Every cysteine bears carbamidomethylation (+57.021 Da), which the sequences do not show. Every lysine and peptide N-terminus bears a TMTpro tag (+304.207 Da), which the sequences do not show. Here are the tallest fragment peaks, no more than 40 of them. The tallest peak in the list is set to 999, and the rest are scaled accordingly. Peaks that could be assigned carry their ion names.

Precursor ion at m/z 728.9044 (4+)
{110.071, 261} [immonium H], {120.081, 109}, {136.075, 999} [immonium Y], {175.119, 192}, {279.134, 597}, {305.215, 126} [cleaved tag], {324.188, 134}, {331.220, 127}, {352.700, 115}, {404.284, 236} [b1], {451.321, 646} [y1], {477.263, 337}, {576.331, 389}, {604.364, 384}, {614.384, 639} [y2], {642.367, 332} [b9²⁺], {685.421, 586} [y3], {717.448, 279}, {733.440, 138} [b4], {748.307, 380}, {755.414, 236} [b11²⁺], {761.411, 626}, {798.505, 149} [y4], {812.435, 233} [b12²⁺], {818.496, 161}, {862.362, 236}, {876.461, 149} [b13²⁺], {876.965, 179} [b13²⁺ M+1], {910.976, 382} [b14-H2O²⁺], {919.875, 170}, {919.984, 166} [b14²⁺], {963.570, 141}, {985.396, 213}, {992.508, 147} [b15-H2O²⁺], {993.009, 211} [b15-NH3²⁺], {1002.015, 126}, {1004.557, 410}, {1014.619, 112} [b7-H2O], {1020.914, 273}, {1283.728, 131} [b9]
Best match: VLESVTVHNPENQSYLIAYK
Match probability: 0.99
Modified residues: only the fixed ones
Precursor error: -1.9 ppm
Matched intensity: 53%
Backbone bonds with an ion: 11 of 19
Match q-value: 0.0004
Protein match: Wings apart-like protein homolog (WAPL, Q7Z5K2)
Protein positions: 857-876
Taxon: Homo sapiens
Precursor neutral mass: 2911.588 Da

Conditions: Source organism: Homo sapiens. Sample conditions: material: cells. The digest was prepared with trypsin. Method used for fragmentation: HCD.